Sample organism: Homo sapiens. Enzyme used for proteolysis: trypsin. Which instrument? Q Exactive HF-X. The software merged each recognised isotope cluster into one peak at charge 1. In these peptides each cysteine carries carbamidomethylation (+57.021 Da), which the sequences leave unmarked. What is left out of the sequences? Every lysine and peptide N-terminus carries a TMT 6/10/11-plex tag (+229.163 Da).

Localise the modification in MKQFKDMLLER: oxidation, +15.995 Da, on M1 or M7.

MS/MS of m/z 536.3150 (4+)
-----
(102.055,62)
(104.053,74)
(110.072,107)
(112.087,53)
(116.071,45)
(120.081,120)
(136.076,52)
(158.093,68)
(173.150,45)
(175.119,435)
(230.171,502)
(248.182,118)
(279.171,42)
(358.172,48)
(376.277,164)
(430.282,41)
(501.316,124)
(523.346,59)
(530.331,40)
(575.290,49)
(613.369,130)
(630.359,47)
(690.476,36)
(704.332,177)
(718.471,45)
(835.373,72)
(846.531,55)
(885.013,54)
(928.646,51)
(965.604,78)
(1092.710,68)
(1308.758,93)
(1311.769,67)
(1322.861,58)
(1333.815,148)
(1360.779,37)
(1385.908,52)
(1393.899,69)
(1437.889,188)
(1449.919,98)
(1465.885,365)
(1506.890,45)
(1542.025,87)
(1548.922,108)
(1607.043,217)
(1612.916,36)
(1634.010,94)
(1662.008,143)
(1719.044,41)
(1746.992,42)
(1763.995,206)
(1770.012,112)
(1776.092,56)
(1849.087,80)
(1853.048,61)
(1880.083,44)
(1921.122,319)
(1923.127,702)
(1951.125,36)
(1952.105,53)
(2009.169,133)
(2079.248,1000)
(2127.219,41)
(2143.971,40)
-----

Site = M7; peptide = MKQFKDM[Oxidation]LLER. On the basis of b2 at 718.471, b3 at 846.531 and b6 at 1465.885, the site that fits is M7, not M1.

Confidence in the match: 0.99
Assigned peaks:
102.055: immonium E
104.053: immonium M
112.087: immonium R-NH3
120.081: immonium F
158.093: y1-NH3
175.119: y1
230.171: tag ion
530.331: y4
613.369: y5-CH4SO
690.476: a2
718.471: b2
846.531: b3
1360.779: y9-CH4SO
1437.889: a6
1465.885: b6
1548.922: b7-CH4SO
1612.916: b7
1662.008: b8-CH4SO